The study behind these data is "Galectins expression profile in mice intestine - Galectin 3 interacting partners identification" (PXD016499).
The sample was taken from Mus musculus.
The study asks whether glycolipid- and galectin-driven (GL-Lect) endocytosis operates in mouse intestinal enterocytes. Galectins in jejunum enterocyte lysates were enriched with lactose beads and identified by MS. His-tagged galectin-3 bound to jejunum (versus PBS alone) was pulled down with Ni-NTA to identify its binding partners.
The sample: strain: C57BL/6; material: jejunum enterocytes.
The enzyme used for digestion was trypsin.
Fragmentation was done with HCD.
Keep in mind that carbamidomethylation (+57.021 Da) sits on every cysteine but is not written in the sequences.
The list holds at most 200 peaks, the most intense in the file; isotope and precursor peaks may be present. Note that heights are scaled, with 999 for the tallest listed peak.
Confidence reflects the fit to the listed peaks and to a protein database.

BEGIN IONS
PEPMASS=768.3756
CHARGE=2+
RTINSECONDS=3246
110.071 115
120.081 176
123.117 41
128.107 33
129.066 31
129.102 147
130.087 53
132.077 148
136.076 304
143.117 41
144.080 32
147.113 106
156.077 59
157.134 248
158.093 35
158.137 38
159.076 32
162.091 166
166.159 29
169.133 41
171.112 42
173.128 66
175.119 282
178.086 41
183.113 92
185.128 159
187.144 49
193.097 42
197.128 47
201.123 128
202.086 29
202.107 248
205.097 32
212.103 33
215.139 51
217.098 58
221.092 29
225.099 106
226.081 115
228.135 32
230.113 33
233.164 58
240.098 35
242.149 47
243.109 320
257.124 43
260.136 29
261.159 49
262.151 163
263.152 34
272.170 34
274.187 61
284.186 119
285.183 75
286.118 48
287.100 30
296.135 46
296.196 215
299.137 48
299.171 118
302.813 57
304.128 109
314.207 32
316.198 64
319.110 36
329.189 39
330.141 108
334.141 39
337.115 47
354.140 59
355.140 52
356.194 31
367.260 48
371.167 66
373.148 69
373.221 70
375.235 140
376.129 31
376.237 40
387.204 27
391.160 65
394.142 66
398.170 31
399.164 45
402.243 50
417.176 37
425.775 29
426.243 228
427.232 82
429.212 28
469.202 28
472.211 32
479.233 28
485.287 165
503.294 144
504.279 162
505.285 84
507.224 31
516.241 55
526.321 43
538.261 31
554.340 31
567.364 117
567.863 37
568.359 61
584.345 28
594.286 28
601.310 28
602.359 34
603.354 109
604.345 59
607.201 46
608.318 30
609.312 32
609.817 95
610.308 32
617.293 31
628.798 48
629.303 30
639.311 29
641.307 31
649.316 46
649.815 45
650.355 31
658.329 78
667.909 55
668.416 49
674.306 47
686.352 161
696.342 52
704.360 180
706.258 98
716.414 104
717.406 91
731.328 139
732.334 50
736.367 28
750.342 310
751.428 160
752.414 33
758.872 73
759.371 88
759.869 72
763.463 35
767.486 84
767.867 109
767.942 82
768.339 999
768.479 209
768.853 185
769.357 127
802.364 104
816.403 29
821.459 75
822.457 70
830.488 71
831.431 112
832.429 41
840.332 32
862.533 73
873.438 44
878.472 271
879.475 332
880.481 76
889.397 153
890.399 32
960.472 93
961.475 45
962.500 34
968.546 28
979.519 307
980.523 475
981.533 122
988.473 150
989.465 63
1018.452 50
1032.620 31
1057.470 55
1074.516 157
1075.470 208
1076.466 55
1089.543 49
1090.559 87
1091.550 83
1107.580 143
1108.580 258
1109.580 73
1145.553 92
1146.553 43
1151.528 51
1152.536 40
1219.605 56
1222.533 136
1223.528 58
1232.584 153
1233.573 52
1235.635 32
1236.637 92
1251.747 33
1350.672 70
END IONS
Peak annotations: 156.077 [y_1], 243.109 [y_2], 330.141 [y_3], 429.212 [y_4], 516.241 [y_5], 617.293 [y_6], 674.306 [y_7], 731.328 [y_8], 802.364 [y_9], 889.397 [y_10], 1018.452 [y_11], 1075.470 [y_12], 1222.533 [y_13], 201.123 [b_2], 314.207 [b_3], 225.099 [y_2-18], 1057.470 [y_12-18], 183.113 [b_2-18], 296.196 [b_3-18], 173.128 [a_2], 759.371 [prec-18(2+)], 334.141 [int. FGE], 110.071 [imm(H)], 120.081 [imm(F)], 732.334 [y_8+i], 759.869 [prec-18(2+)+i], 890.399 [y_10+i], 1076.466 [y_12+i], 1223.528 [y_13+i]
ID: VTIFGESAGGTSVSSH (confidence 0.90)
Mods: none
Monoisotopic mass: 1534.7264 Da
Precursor error: +6.7 ppm
Explained intensity: 16%
Cleavages seen: 14 of 15
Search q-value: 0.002
Precursor neutral mass: 1534.737 Da
Peptide ends: one end was not made by the enzyme